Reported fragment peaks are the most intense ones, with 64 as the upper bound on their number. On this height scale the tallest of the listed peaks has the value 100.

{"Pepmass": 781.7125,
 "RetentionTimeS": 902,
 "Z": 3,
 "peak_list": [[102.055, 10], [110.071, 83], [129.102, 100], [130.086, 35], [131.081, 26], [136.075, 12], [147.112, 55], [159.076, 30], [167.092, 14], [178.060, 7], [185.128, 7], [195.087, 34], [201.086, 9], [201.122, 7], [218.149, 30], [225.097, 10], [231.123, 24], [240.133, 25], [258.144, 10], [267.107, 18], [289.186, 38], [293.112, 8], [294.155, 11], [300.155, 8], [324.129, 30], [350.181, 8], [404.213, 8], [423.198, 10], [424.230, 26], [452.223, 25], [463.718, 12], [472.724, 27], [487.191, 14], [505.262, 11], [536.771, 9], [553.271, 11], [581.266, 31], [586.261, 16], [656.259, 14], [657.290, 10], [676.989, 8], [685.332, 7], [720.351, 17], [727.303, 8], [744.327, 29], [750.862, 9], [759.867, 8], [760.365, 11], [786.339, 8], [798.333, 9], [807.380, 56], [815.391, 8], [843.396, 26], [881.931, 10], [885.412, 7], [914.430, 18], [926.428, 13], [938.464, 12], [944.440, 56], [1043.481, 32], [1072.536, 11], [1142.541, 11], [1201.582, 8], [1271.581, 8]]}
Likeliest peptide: SAVGHEYVAEVEKHSSQTDAAK
Probability: 0.99
Runners-up: none close
Modified residues: none
Calculated monoisotopic mass: 2342.1139 Da
Error: +0.8 ppm
Matched intensity: 88%
Bond coverage: 18 of 21
Protein: Hematopoietic lineage cell-specific protein (HCLS1, P14317)
Order not shown by the fragments: S1-A2, G4-H5, S16-Q17
Assigned peaks:
- 129.102: y(1)-H2O
- 110.071: Imm-H
- 944.440: y(9)
- 807.380: y(8)
- 147.112: y(1)
- 289.186: y(3)
- 130.086: y(1)-NH3
- 195.087: internal GH
- 1043.481: b(10)
- 581.266: b(6)
- 159.076: b(2)
- 218.149: y(2)
- 324.129: internal GHE
- 744.327: b(7)
- 472.724: y(9)(2+)
- 131.081: a(2)
- 424.230: a(5)
- 843.396: b(8)
- 452.223: b(5)
- 240.133: b(3)-H2O
- 914.430: b(9)
- 267.107: internal HE
- 720.351: y(7)
- 487.191: internal GHEY
- 167.092: internal GH-CO
- 926.428: y(9)-H2O
- 463.718: y(9)-H2O(2+)
- 136.075: Imm-Y
- 1072.536: y(10)
- 760.365: b(14)-NH3(2+)
- 553.271: a(6)
- 1142.541: b(11)
- 505.262: y(5)
- 294.155: internal VGH
- 258.144: b(3)
- 102.055: Imm-E
- 225.097: internal HS
- 881.931: y(16)(2+)
- 423.198: internal VGHE
- 201.086: internal AE
- 536.771: y(10)(2+)
- 750.862: y(14)(2+)
- 300.155: internal VAE
- 759.867: b(14)-H2O(2+)
- 1201.582: y(11)
- 404.213: y(4)
- 293.112: internal EY
- 1271.581: b(12)
- 201.122: y(2)-NH3

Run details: Sample origin: Homo sapiens. Recorded for this sample: material: peripheral blood mononuclear cells; treatment: inflammatory stimulation plus dexamethasone; extract: nuclear proteins; method: Q Exactive LC-MS/MS. The protein sample was treated with trypsin for digestion. Precursor fragmentation: HCD.